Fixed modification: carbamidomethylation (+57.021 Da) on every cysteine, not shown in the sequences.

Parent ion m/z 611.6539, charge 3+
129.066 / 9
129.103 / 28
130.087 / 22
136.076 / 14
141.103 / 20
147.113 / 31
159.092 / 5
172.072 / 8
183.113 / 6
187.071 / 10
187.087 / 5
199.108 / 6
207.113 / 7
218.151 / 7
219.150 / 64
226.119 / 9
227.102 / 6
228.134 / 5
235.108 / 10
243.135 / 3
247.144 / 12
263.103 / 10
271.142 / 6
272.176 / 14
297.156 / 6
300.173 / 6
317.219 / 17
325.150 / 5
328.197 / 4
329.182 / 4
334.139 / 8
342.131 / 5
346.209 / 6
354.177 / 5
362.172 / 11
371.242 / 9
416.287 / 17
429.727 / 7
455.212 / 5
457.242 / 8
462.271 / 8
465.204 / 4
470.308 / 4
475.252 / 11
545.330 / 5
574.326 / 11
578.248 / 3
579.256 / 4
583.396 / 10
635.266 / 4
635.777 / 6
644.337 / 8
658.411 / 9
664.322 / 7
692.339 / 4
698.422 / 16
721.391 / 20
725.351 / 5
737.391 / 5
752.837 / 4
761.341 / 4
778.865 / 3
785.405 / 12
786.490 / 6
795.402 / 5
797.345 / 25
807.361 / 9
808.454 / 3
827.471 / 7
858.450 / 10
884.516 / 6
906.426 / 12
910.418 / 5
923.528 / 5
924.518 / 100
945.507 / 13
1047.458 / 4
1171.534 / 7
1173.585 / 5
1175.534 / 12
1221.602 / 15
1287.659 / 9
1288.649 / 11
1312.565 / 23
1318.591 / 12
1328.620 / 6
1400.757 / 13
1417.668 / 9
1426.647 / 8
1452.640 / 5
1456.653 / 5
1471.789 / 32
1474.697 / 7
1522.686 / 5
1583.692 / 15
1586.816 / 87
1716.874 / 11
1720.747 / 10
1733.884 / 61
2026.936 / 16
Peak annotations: 1586.816 y14, 219.150 a2, 1733.884 y15, 1471.789 y13, 147.113 y1, 129.103 y1-H2O, 797.345 b7, 130.087 y1-NH3, 416.287 y4, 317.219 y3, 1400.757 y12, 1175.534 b10, 785.405 y14-NH3^2, 247.144 b2, 362.172 b3, 1716.874 y15-NH3, 263.103 int. FD, 858.450 y15-H2O^2, 187.071 int. DA, 235.108 int. FD-CO, 1417.668 b12, 1287.659 y11, 658.411 y6, 462.271 y8^2, 644.337 y11^2, 334.139 int. FDA, 923.528 y8, 545.330 y5, 228.134 int. LN, 778.865 b14-NH3^2, 243.135 int. LE
Peptide: VFDALNDIHQLEVGIK with a sodium ion in place of a proton (+21.982 Da) (unlocalised)
Assignment confidence: highly likely
Precursor neutral mass: 1831.940 Da

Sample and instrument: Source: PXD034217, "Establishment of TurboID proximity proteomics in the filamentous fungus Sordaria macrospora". Origin (species): Sordaria macrospora. Conditions of this sample: material: mycelium; medium: Sordaria Westergaard's medium with 50 nM biotin and 40 mg/L arginine; time: 4 days growth; treatment: biotin boost 10 µM, 30 min; extract: biotin affinity purification (Strep-Tactin). The digest was prepared with trypsin. Measured on Q Exactive HF. Peaks come from MaxQuant's processed lists, in which most multiply charged fragments are given as 1+.